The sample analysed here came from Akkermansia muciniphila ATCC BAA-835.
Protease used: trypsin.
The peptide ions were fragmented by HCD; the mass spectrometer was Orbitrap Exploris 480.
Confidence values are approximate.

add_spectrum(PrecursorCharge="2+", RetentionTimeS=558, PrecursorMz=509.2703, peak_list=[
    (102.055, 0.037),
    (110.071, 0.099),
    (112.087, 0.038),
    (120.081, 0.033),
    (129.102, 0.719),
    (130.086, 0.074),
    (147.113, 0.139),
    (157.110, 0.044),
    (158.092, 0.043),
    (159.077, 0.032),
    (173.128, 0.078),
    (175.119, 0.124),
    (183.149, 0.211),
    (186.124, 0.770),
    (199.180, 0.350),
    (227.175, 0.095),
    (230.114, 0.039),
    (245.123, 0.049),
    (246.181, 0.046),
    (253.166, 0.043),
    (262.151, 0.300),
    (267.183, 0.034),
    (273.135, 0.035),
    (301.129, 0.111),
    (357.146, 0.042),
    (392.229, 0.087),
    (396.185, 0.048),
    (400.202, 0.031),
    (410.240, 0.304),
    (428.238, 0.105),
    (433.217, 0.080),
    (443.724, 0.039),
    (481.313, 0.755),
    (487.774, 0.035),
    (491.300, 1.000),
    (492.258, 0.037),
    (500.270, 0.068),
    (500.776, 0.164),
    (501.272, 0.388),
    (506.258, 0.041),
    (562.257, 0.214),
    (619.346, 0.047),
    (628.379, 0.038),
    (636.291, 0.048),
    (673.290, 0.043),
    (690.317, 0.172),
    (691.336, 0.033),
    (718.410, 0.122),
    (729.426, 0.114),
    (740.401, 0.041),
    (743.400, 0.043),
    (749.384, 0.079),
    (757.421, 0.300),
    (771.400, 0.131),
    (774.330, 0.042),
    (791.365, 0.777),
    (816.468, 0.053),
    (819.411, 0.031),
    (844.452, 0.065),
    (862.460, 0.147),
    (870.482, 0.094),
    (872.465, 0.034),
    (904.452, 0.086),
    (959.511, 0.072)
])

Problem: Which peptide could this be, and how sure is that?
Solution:
1) LITQENSGR (98%)

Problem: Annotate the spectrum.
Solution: 102.055 = imm E, 112.087 = imm R-NH3, 157.110 = y1-H2O, 158.092 = y1-NH3, 175.119 = y1, 199.180 = a2, 227.175 = b2, 396.185 = y7²⁺, 433.217 = y4, 443.724 = y8-H2O²⁺, 500.270 = prec-H2O²⁺, 562.257 = y5, 673.290 = y6-NH3, 690.317 = y6, 791.365 = y7, 904.452 = y8

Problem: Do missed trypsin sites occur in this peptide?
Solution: None.